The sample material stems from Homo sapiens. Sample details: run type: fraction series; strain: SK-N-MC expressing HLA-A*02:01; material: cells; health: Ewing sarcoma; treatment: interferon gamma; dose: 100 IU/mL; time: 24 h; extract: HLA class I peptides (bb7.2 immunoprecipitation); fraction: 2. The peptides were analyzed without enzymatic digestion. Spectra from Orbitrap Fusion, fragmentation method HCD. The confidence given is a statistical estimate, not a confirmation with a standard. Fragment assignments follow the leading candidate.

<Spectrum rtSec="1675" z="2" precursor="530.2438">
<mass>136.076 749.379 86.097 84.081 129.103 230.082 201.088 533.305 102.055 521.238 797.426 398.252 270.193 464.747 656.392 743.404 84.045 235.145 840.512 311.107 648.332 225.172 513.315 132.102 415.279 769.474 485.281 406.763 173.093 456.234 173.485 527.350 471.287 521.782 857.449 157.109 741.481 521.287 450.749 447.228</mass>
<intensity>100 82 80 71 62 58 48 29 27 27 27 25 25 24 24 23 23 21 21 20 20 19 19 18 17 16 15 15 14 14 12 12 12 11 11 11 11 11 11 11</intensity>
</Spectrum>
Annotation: 533.31 -> y(5) | 648.33 -> y(6) | 749.38 -> y(7) | 311.11 -> b(2) | 521.24 -> precursor-H2O++ | 86.10 -> imm(L/I) | 136.08 -> imm(Y)
Candidate sequences:
1) YM(ox)TDSISRA (good)
Mods: oxidation on M2; Elemental formula: C43H70N12O17S; Error: +2.6 ppm; Share of listed intensity explained: 33%; Cleavages seen: 3 of 8; From protein: NADH-ubiquinone oxidoreductase 75 kDa subunit, mitochondrial (NDUFS1, P28331); Organism: Homo sapiens; Observed mass: 1058.473 Da; Order taken from the database: Y1-M2, S5-A9